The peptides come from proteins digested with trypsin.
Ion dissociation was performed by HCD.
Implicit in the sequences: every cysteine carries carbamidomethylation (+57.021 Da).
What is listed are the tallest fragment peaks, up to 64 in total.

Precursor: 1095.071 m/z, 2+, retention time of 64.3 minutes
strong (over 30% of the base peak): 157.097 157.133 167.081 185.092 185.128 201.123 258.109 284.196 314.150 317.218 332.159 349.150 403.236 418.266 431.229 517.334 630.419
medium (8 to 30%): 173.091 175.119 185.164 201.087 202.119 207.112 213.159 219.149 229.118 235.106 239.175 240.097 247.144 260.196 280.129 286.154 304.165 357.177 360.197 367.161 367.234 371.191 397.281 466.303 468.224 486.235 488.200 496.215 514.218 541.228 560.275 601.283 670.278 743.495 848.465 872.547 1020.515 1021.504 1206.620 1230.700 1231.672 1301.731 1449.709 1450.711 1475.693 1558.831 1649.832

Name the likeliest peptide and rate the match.
EAPSFVEQATEQEILVTGIK - 99%

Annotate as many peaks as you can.
173.091: a2+
201.087: b2+
260.196: y2+
280.129: b3-H2O+
314.150: internal-PSF-H2O
317.218: y3+
332.159: internal-PSF
357.177: internal-VEQ
367.161: b4-H2O+
371.191: internal-QEI
418.266: y4+
431.229: internal-PSFV
488.200: internal-TEQE
517.334: y5+
560.275: internal-PSFVE
630.419: y6+
743.495: y7+
872.547: y8+
1230.700: y11+
1301.731: y12+
1558.831: y14+